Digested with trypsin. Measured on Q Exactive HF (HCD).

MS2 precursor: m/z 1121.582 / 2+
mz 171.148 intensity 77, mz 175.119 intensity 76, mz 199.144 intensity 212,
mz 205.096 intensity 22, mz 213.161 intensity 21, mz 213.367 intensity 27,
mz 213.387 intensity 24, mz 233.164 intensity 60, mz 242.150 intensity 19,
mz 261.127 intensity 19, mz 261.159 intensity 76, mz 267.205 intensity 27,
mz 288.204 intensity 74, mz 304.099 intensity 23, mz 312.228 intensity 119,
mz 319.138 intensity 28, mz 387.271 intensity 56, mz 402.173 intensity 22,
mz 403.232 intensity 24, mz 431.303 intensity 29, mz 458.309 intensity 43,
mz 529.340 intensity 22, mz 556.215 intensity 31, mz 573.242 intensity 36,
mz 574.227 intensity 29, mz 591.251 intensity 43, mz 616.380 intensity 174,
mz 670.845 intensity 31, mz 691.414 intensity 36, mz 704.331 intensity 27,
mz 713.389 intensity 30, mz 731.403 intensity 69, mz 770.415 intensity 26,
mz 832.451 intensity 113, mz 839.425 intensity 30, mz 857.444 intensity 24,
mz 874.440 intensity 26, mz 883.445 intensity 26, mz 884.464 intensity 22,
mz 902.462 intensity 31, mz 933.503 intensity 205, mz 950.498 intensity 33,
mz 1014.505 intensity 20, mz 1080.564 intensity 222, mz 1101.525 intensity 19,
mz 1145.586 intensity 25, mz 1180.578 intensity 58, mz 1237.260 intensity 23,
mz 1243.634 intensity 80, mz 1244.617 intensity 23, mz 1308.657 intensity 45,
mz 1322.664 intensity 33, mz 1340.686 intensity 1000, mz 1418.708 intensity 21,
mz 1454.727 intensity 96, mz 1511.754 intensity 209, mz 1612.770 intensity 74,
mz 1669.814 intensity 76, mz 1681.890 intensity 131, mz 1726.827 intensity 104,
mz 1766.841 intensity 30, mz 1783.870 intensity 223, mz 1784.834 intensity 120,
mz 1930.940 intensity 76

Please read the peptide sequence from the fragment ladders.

Neutral mass 2241.149 Da (precursor m/z 1121.582, 2+).

Reading from the C-terminal end, the y series starts at water plus a proton (19.018):
y1 175.119: +156.101 = R
y2 288.204: +113.085 = L/I
y3 387.271: +99.067 = V
y4 458.309: +71.038 = A
y5 529.340: +71.031 = A
y6 616.380: +87.040 = S
y8 832.451: +216.071 = a gap that fits D + T, or E + S (order open)
y9 933.503: +101.052 = T
y10 1080.564: +147.061 = F
y11 1243.634: +163.070 = Y
y12 1340.686: +97.052 = P
y13 1454.727: +114.041 = N
y(n) 1669.814: +215.087 = a gap that fits N + T, or Q + S (order open)
y(n) 1726.827: +57.013 = G
Step from the final y ion to the whole peptide (MH+): 515.33 = an unresolved gap

Reading from the N-terminal end, the b series starts at a proton (1.007):
b2 199.144: +198.137 = tentatively V + V
b3 312.228: +113.084 = L/I
b(n) 731.403: +419.175 = an unresolved gap
b(n) 902.462: +171.059 = a gap that fits G + N (order open)
b(n) 1511.754: +609.292 = an unresolved gap
b(n) 1784.834: +273.080 = an unresolved gap

The complement of y 1726.827 lies 204.11 from b 312.228: a gap that fits F + G (order open)
The complement of y 1669.814 lies 158.05 from b 731.403: a gap that fits A + S, or G + T (order open)
The complement of y 1454.727 lies 57.03 from b 731.403: G
The complement of y 832.451 lies 101.04 from b 1511.754: T
The complement of y 616.380 lies 115.03 from b 1511.754: D

These singly charged ions give only part of the sequence: [198.137 Da]L[204.11 Da]G[158.05 Da]GNPYFTTDSAAVLR. L is written for L/I.

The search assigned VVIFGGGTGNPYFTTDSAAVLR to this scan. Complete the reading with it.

The gap of 198.137 is VV, calculated 198.137.
The gap of 204.11 is FG, calculated 204.090.
The gap of 158.05 is GT, calculated 158.069.
The whole peptide comes to 2241.143 Da, against 2241.149 measured.

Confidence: 0.99
Explained peaks:
m/z 171.148: a2
m/z 175.119: y1
m/z 199.144: b2
m/z 205.096: int. FG
m/z 213.161: int. VI
m/z 233.164: int. IF-CO
m/z 242.150: int. AAV
m/z 261.159: int. IF
m/z 288.204: y2
m/z 312.228: b3
m/z 319.138: int. FGGG
m/z 387.271: y3
m/z 458.309: y4
m/z 529.340: y5
m/z 616.380: y6
m/z 670.845: y12^2
m/z 713.389: b8-H2O
m/z 731.403: b8
m/z 770.415: b9-H2O
m/z 832.451: y8
m/z 884.464: b10-H2O
m/z 902.462: b10
m/z 933.503: y9
m/z 1080.564: y10
m/z 1243.634: y11
m/z 1322.664: y12-H2O
m/z 1340.686: y12
m/z 1454.727: y13
m/z 1511.754: b15
m/z 1612.770: y15
m/z 1669.814: y16
m/z 1726.827: y17
m/z 1766.841: b18-H2O
m/z 1783.870: y18
m/z 1784.834: b18
m/z 1930.940: y19